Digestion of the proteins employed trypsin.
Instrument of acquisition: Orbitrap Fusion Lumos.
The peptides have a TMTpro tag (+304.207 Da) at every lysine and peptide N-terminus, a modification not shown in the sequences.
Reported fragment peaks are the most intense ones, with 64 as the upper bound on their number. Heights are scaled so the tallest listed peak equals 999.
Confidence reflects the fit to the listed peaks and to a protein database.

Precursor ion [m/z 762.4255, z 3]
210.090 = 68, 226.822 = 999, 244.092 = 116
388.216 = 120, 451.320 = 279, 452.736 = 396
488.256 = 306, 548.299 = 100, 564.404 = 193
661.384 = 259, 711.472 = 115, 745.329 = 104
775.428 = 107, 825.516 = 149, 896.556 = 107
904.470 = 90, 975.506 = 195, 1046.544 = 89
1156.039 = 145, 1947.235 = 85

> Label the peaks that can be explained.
[(451.320, "y1"), (564.404, "y2"), (711.472, "y3"), (825.516, "y4"), (896.556, "y5"), (548.299, "b2"), (661.384, "b3"), (775.428, "b4"), (904.470, "b5"), (975.506, "b6"), (1046.544, "b7"), (244.092, "int NE")]

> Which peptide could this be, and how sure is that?
* NELNEAAETLANFLK	confident

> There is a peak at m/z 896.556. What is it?
m/z 896.556 is due to y5, that is, the last 5 residues (ANFLK), charge 1+.

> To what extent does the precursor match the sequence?
A theoretical m/z of 762.4259 puts the error at -0.6 ppm.

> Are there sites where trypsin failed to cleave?
There are none.